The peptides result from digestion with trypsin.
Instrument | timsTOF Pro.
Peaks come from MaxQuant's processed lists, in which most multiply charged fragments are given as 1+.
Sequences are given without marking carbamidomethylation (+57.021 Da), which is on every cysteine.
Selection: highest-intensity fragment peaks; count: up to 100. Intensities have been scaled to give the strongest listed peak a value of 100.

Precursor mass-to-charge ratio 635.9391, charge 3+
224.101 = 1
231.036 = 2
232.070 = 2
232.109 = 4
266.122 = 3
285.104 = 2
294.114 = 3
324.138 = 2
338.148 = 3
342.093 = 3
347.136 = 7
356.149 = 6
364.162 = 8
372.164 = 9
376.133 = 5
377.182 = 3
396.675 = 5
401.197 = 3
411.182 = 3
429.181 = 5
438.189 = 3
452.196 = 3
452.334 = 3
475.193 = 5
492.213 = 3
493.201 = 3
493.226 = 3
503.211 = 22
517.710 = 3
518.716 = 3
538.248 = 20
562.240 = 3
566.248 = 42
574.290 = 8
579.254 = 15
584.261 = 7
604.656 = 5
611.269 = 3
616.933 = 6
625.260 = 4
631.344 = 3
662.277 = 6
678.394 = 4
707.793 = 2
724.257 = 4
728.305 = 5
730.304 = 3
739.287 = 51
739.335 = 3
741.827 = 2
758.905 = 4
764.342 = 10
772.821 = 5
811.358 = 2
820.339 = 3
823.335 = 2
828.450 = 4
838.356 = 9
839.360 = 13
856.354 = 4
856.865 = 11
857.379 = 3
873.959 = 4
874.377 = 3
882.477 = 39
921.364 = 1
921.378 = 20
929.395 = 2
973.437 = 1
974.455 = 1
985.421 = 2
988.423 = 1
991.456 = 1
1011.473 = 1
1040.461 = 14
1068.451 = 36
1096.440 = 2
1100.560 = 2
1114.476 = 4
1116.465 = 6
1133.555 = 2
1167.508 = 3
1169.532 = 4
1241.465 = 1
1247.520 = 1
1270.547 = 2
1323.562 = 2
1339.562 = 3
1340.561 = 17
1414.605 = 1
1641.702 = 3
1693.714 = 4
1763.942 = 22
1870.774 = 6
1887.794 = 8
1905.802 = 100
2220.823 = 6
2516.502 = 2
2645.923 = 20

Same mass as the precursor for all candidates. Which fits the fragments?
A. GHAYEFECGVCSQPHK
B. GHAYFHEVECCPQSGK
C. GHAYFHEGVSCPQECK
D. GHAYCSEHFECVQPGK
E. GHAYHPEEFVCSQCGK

Final answer: E, GHAYHPEEFVCSQCGK.

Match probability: 0.99
Assignments: 1905.802 [precursor] | 739.287 [y6] | 566.248 [b5] | 1068.451 [b9] | 503.211 [int PEEF] | 921.378 [b8] | 538.248 [a5] | 1340.561 [y11] | 579.254 [y5] | 1040.461 [a9] | 372.164 [int HAY] | 838.356 [y7] | 364.162 [y3] | 584.261 [b10++] | 347.136 [y3-NH3] | 616.933 [y15+++] | 662.277 [y11-NH3++] | 396.675 [b7++] | 475.193 [y4-NH3] | 429.181 [b4] | 1114.476 [y9] | 856.354 [y14++] | 1693.714 [y14-H2O] | 730.304 [y12-H2O++] | 562.240 [y5-NH3] | 266.122 [b3] | 411.182 [b4-H2O] | 1167.508 [b10] | 493.201 [int HPEE] | 820.339 [y7-H2O] | 452.196 [b8-H2O++] | 985.421 [y8] | 1096.440 [y9-H2O] | 707.793 [b12++] | 1414.605 [b12]